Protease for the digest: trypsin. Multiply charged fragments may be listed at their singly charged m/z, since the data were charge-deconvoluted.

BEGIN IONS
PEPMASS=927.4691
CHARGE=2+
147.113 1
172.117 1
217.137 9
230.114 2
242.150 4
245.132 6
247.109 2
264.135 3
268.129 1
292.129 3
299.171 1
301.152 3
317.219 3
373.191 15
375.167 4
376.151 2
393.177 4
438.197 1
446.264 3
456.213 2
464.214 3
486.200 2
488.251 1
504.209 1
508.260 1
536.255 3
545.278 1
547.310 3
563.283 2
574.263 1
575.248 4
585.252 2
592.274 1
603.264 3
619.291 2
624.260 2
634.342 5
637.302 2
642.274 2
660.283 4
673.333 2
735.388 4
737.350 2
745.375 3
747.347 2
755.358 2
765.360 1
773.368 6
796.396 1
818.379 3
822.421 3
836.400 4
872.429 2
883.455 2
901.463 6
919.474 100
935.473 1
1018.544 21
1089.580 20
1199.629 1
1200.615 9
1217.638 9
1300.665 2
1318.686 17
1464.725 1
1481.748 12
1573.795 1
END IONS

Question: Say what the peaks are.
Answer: 919.474 is y9 | 1018.544 is y10 | 1089.580 is y11 | 1318.686 is y13 | 373.191 is b3 | 1481.748 is y14 | 217.137 is a2 | 1200.615 is y12-NH3 | 1217.638 is y12 | 901.463 is y9-H2O | 245.132 is b2 | 634.342 is y6 | 836.400 is b7 | 393.177 is internal QYT | 242.150 is internal LQ | 375.167 is internal QYT-H2O | 735.388 is y7 | 822.421 is y8 | 603.264 is internal PSTSTE | 464.214 is internal YTQA | 301.152 is internal TQA | 317.219 is y3 | 536.255 is b4 | 547.310 is y5 | 264.135 is internal QY-CO | 292.129 is internal QY | 446.264 is y4 | 619.291 is b5-H2O | 637.302 is b5 | 230.114 is internal TQ | 1300.665 is y13-H2O | 747.347 is b6-H2O | 1199.629 is y12-H2O | 299.171 is internal QAV | 508.260 is a4 | 796.396 is y15-H2O++ | 935.473 is b8 | 1464.725 is y14-NH3 | 147.113 is y1 | 765.360 is b6

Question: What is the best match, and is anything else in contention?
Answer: MLQYTQAVPSTSTEGIK - near certain, 99%

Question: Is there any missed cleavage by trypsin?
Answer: No missed cleavages.

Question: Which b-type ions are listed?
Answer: b2, b3, b4, b5, b6, b7 and b8.

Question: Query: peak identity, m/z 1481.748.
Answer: That peak, m/z 1481.748, is y14: the last 14 residues (YTQAVPSTSTEGIK), charge 1+.

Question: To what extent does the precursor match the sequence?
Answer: By calculation the m/z is 927.4693, which means an error of -0.2 ppm.